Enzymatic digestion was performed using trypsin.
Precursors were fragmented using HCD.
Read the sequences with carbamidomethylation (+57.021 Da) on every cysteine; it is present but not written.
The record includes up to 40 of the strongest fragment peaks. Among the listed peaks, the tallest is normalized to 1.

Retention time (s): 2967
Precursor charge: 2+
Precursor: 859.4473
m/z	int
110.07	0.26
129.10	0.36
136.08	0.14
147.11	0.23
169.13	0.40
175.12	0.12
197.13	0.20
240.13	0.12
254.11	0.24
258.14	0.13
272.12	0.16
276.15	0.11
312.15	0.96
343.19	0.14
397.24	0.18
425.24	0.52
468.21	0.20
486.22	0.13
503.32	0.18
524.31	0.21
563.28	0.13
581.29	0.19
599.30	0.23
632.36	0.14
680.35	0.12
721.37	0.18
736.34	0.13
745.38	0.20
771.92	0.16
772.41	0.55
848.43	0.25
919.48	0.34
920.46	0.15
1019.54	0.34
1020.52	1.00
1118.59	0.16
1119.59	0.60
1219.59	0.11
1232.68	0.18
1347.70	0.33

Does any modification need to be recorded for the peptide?
Yes, the peptide bears deamidation on Q12.

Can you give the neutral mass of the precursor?
Taking the proton mass 1.00728 off the m/z and then multiplying by 2 gives 1716.880 Da.

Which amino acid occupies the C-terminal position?
That is lysine (K).

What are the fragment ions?
129.10 = y1-H2O; 147.11 = y1; 169.13 = PV-CO internal; 197.13 = PV internal; 254.11 = b3-H2O; 258.14 = y2-H2O; 272.12 = b3; 276.15 = y2; 312.15 = PVD internal; 425.24 = PVDL internal; 468.21 = b5-H2O; 486.22 = b5; 503.32 = y4; 524.31 = PVDLV internal; 581.29 = b6-H2O; 599.30 = b6; 632.36 = y5; 680.35 = b7-H2O; 772.41 = y14^2+; 848.43 = y7; 919.48 = y8; 1020.52 = y9; 1119.59 = y10; 1232.68 = y11; 1347.70 = y12

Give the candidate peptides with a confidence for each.
SSPVDLVTATDQ[+0.9840]KVEK, 99%

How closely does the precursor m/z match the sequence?
The calculated m/z is 859.4464, so the error is +1.1 ppm.

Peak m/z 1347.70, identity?
The annotation at m/z 1347.70 is y12, which stands for the last 12 residues (DLVTATDQKVEK), charge 1+.